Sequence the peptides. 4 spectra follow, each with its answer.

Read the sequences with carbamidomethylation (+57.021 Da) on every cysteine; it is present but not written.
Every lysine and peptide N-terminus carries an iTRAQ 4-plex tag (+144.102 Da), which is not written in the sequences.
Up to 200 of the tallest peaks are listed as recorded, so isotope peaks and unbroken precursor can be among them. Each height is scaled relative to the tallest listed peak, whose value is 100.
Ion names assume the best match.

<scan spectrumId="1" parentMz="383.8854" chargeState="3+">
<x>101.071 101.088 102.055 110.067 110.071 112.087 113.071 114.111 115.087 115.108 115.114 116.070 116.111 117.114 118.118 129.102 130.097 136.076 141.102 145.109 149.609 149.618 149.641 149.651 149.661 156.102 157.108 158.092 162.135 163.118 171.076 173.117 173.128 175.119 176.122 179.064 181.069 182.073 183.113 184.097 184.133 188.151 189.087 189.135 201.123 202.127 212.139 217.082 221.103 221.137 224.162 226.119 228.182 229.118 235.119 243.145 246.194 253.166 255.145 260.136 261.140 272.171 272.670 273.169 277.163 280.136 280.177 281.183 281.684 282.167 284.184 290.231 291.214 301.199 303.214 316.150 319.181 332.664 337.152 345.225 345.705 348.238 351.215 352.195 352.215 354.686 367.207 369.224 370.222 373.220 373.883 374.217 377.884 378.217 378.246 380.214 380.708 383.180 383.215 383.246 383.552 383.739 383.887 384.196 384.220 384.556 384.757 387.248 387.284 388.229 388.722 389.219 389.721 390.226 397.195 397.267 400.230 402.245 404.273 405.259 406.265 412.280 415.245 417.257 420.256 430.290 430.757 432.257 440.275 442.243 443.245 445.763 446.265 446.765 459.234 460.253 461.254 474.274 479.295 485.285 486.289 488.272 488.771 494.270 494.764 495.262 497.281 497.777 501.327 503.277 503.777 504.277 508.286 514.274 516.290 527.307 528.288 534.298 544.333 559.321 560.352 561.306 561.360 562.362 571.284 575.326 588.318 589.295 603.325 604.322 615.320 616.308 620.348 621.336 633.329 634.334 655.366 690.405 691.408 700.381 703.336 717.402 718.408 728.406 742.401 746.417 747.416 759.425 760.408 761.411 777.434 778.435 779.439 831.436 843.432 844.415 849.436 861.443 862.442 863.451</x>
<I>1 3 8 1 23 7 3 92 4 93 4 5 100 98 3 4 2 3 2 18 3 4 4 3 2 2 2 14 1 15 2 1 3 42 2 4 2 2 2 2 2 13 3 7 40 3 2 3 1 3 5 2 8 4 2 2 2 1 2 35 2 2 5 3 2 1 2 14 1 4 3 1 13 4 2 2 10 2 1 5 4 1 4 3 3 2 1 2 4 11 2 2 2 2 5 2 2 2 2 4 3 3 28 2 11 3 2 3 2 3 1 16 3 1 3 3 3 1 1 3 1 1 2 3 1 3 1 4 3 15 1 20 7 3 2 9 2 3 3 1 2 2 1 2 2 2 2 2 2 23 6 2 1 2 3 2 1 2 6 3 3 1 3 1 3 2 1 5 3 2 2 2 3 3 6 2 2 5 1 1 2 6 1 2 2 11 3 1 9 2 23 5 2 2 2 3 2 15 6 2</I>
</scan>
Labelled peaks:
175.119  y1 +R
224.162  y2(2+) +K
561.360  y3 +N
281.183  y3(2+)
690.405  y4 +E
345.705  y4(2+)
777.434  y5 +S
389.219  y5(2+)
445.763  y6(2+) +I
260.136  b1 +D
373.220  b2 +I
460.253  b3 +S
589.295  b4 +E
703.336  b5 +N
488.272  b6(2+) +K
157.108  y1-H2O
158.092  y1-NH3
430.290  y2-NH3
544.333  y3-NH3
272.670  y3-NH3(2+)
759.425  y5-H2O
760.408  y5-NH3
380.214  y5-H2O(2+)
380.708  y5-NH3(2+)
442.243  b3-H2O
571.284  b4-H2O
345.225  a2
432.257  a3
377.884  p-H2O(3+)
383.887  p(3+)
575.326  p(2+)
516.290  int ENK
603.325  int SENK
102.055  immonium E
112.087  immonium R-NH3
145.109  tag ion
114.111  tag reporter
115.108  tag reporter
115.114  tag reporter
116.111  tag reporter
117.114  tag reporter
118.118  tag reporter+i
176.122  y1+i
261.140  b1+i
273.169  y3-NH3(2+)+i
281.684  y3(2+)+i
378.217  p-H2O(3+)+i
384.220  p(3+)+i
384.556  p(3+)+2i
389.721  y5(2+)+i
390.226  y5(2+)+2i
443.245  b3-H2O+i
446.265  y6(2+)+i
446.765  y6(2+)+2i
461.254  b3+i
488.771  b6(2+)+i
562.362  y3+i
691.408  y4+i
761.411  y5-NH3+i
778.435  y5+i
779.439  y5+2i
Assignment: DISENKR
Conf.: high, 99%

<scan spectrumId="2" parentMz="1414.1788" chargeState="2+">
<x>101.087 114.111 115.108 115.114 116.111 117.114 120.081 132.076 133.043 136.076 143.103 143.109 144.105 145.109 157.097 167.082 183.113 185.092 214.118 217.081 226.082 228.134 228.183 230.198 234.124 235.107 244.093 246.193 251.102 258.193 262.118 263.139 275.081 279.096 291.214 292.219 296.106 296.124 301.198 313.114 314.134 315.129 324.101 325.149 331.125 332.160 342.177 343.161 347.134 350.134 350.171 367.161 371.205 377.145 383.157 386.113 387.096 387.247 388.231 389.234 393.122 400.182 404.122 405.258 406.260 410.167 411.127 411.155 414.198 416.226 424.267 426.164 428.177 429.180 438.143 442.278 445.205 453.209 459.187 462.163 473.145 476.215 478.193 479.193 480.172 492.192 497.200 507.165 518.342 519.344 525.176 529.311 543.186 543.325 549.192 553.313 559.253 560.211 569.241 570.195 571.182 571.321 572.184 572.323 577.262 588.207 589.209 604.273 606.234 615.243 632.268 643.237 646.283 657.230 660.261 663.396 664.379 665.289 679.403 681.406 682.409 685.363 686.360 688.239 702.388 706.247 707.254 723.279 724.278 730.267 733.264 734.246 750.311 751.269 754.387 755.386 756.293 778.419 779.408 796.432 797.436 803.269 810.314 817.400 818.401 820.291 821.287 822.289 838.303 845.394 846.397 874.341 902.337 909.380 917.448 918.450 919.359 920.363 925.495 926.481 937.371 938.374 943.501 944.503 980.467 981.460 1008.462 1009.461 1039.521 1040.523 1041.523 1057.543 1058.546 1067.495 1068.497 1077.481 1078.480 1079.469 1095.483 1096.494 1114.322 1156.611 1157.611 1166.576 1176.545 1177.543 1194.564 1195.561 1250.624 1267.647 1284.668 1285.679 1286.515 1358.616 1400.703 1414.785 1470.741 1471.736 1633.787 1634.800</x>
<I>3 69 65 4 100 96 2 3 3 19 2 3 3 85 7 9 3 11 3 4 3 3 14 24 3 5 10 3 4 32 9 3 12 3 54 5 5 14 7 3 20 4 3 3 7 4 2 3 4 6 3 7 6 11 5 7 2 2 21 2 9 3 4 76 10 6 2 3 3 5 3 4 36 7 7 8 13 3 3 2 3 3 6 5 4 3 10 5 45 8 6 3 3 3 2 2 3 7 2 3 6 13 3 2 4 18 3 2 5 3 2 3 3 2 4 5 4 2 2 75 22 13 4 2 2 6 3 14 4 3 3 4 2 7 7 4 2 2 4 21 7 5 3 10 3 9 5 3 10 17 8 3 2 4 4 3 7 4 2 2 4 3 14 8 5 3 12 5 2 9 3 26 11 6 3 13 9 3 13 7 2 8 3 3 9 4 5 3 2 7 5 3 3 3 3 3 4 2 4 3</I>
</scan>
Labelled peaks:
291.214  y1 +K
405.258  y2 +N
518.342  y3 +L
681.406  y4 +Y
796.432  y5 +D
943.501  y6 +F
1057.543  y7 +N
1156.611  y8 +V
1284.668  y9 +Q
1470.741  y11 +AD
1633.787  y12 +Y
817.400  y12(2+)
258.193  b1 +I
442.278  b3 +PS
571.321  b4 +E
685.363  b5 +N
845.394  b6 +C
1008.462  b7 +Y
1095.483  b8 +S
1194.564  b9 +V
387.247  y2-H2O
388.231  y2-NH3
663.396  y4-H2O
664.379  y4-NH3
778.419  y5-H2O
779.408  y5-NH3
925.495  y6-H2O
926.481  y6-NH3
1040.523  y7-NH3
1267.647  y9-NH3
424.267  b3-H2O
553.313  b4-H2O
1077.481  b8-H2O
1176.545  b9-H2O
230.198  a1
543.325  a4
980.467  a7
1067.495  a8
157.097  int PS-CO
167.082  int PS-H2O
185.092  int PS
214.118  int VN
217.081  int SE
226.082  int EN-H2O
228.134  int QV
234.124  int NF-CO
235.107  int YA
244.093  int EN
251.102  int YS
262.118  int NF
263.139  int VY
275.081  int NC
279.096  int DY
296.106  int CY-CO
296.124  int PSE-H2O
313.114  int SEN-H2O
314.134  int PSE
315.129  int ADQ
324.101  int CY
331.125  int SEN
332.160  int YSV-H2O
342.177  int QVN
343.161  int DQV
350.134  int YAD
350.171  int YSV
377.145  int NFD
386.113  int ENC-H2O
404.122  int ENC
414.198  int ADQV
426.164  int FDY
428.177  int PSEN
438.143  int NCY
476.215  int VNFD
478.193  int YADQ
525.176  int NCYS
588.207  int PSENC
751.269  int PSENCY
120.081  immonium F
133.043  immonium C(cam)
136.076  immonium Y
145.109  tag ion
114.111  tag reporter
115.108  tag reporter
115.114  tag reporter
116.111  tag reporter
117.114  tag reporter
292.219  y1+i
389.234  y2-NH3+i
406.260  y2+i
429.180  int PSEN+i
519.344  y3+i
572.323  b4+i
589.209  int PSENC+i
682.409  y4+i
686.360  b5+i
797.436  y5+i
846.397  b6+i
944.503  y6+i
1009.461  b7+i
1041.523  y7-NH3+i
1058.546  y7+i
1068.497  a8+i
1078.480  b8-H2O+i
1096.494  b8+i
1157.611  y8+i
1177.543  b9-H2O+i
1195.561  b9+i
1285.679  y9+i
1471.736  y11+i
1634.800  y12+i
Assignment: IPSENCYSVYADQVNFDYLNK
Conf.: high, 99%

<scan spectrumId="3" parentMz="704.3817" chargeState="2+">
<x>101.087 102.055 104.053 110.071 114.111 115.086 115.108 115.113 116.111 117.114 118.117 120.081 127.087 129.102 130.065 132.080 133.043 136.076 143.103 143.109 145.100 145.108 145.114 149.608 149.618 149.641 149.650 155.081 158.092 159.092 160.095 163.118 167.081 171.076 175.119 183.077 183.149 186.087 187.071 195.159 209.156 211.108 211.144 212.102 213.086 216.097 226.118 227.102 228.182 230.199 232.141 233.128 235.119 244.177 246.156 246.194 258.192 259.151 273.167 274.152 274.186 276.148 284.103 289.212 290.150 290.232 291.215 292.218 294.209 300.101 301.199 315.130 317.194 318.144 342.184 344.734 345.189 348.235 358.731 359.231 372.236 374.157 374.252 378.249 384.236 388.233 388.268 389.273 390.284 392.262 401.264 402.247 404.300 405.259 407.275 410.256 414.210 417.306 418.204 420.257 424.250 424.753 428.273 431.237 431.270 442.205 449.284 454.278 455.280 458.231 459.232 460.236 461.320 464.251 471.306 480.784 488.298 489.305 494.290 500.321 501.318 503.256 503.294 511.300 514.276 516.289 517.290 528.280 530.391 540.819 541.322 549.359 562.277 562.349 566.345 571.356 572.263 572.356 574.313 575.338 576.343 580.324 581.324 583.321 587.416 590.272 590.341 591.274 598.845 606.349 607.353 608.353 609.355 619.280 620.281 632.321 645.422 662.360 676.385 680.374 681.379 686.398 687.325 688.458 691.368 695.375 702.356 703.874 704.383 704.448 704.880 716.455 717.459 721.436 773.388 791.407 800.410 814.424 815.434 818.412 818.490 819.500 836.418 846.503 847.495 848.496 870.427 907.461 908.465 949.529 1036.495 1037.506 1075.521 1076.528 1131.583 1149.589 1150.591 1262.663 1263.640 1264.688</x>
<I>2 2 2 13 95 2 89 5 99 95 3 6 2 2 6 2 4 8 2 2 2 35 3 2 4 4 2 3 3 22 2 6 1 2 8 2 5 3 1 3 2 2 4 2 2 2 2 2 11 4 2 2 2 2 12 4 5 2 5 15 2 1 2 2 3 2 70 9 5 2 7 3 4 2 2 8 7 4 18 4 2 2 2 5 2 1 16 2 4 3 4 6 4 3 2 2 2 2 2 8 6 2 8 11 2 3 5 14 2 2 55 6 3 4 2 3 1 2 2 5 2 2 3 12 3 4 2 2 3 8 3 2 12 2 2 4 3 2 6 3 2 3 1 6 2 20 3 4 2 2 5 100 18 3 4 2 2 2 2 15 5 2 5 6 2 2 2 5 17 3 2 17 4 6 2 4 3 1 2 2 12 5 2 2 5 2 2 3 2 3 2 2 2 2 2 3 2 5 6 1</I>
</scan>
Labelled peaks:
291.215  y1 +K
454.278  y2 +Y
511.300  y3 +G
608.353  y4 +P
721.436  y5 +L
818.490  y6 +P
949.529  y7 +M
274.152  b1 +E
345.189  b2 +A
459.232  b3 +N
590.272  b4 +M
687.325  b5 +P
800.410  b6 +L
274.186  y1-NH3
590.341  y4-H2O
442.205  b3-NH3
572.263  b4-H2O
246.156  a1
317.194  a2
431.237  a3
562.277  a4
695.375  p-H2O(2+)
704.383  p(2+)
127.087  int PG-CO
155.081  int PG
158.092  int AN-CO
183.149  int PL-CO
186.087  int AN
211.144  int PL
318.144  int PGY
342.184  int MPL
528.280  int PLPGY
102.055  immonium E
104.053  immonium M
136.076  immonium Y
145.108  tag ion
114.111  tag reporter
115.108  tag reporter
115.113  tag reporter
116.111  tag reporter
117.114  tag reporter
118.117  tag reporter+i
292.218  y1+i
455.280  y2+i
460.236  b3+i
591.274  b4+i
609.355  y4+i
704.880  p(2+)+i
819.500  y6+i
Assignment: EANMPLPGYK
Conf.: high, 99%

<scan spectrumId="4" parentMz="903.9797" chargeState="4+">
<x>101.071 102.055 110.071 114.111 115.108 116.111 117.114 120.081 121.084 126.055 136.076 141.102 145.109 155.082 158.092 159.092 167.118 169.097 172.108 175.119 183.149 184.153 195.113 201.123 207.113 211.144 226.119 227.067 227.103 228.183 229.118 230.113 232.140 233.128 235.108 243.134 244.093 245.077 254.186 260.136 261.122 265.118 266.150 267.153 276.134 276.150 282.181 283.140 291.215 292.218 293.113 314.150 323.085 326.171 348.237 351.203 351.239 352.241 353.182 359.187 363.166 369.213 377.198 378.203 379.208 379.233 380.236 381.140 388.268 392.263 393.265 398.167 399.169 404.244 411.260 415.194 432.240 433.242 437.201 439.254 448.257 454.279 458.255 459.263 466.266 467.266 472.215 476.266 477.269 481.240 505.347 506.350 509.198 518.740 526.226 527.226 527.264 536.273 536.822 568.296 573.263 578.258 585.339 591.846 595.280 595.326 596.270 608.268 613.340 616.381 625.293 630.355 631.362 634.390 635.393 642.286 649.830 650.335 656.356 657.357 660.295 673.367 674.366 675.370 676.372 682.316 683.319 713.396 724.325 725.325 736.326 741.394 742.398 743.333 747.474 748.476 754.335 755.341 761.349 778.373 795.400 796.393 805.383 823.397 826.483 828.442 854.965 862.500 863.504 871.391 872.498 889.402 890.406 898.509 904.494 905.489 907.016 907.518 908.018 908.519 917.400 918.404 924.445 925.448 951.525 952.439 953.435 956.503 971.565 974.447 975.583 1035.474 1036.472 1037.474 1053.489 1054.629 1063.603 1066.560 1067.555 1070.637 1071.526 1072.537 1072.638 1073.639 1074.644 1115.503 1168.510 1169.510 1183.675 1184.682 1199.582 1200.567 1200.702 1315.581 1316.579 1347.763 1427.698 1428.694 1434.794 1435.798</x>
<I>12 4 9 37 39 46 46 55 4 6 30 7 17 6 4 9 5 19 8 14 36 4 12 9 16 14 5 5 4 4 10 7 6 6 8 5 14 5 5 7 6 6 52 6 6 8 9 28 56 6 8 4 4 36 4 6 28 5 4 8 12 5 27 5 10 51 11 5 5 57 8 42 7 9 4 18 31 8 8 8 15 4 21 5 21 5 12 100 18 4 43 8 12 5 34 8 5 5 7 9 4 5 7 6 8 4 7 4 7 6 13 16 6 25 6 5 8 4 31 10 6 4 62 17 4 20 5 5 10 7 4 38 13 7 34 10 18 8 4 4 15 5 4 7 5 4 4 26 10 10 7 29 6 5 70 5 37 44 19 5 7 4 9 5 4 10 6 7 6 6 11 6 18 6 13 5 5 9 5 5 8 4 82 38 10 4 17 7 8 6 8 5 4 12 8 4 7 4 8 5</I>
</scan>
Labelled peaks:
291.215  y1 +K
392.263  y2 +T
505.347  y3 +L
634.390  y4 +E
747.474  y5 +L
862.500  y6 +D
975.583  y7 +L
1072.638  y8 +P
536.822  y8(2+)
1200.702  y9 +Q
1347.763  y10 +F
1434.794  y11 +S
907.016  y15(2+)
276.150  b1 +M
377.198  b2 +T
476.266  b3 +V
674.366  b5 +PT
828.442  b7 +PG
956.503  b8 +Q
1071.526  b9 +D
1199.582  b10 +Q
1427.698  b12 +VE
616.381  y4-H2O
1054.629  y8-H2O
1183.675  y9-NH3
591.846  y9-H2O(2+)
898.509  y15-NH3(2+)
359.187  b2-H2O
458.255  b3-H2O
656.356  b5-H2O
141.102  int PA-CO
155.082  int PG
167.118  int PP-CO
169.097  int PA
183.149  int PI-CO
195.113  int PP
201.123  int TV
207.113  int SF-CO
211.144  int PI
226.119  int QP
229.118  int VE
233.128  int YP-CO
235.108  int SF
243.134  int LE
244.093  int QD
261.122  int YP
265.118  int EY-CO
266.150  int PPA
276.134  int FQ
282.181  int PAI
283.140  int PGQ
293.113  int EY
326.171  int PLD
353.182  int PTPG
363.166  int SFQ
369.213  int PAIS
379.233  int IPPA
398.167  int PGQD
439.254  int PLDL
466.266  int PPAIS
481.240  int PTPGQ
526.226  int PGQDQ
568.296  int PLDLE
596.270  int PTPGQD
625.293  int PGQDQV
101.071  immonium Q
102.055  immonium E
120.081  immonium F
136.076  immonium Y
145.109  tag ion
114.111  tag reporter
115.108  tag reporter
116.111  tag reporter
117.114  tag reporter
121.084  immonium F+i
184.153  int PI-CO+i
267.153  int PPA+i
292.218  y1+i
378.203  b2+i
380.236  int IPPA+i
393.265  y2+i
399.169  int PGQD+i
459.263  b3-H2O+i
467.266  int PPAIS+i
477.269  b3+i
506.350  y3+i
527.226  int PGQDQ+i
635.393  y4+i
657.357  b5-H2O+i
675.370  b5+i
676.372  b5+2i
748.476  y5+i
863.504  y6+i
907.518  y15(2+)+i
908.018  y15(2+)+2i
908.519  y15(2+)+3i
1072.537  b9+i
1073.639  y8+i
1074.644  y8+2i
1184.682  y9-NH3+i
1428.694  b12+i
1435.798  y11+i
Assignment: MTVPTPGQDQVEYPIPPAISFQPLDLELTK
Conf.: high, 99%

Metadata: The biological material was derived from Mus musculus. The peptides come from proteins digested with trypsin. MS/MS acquired on Q Exactive.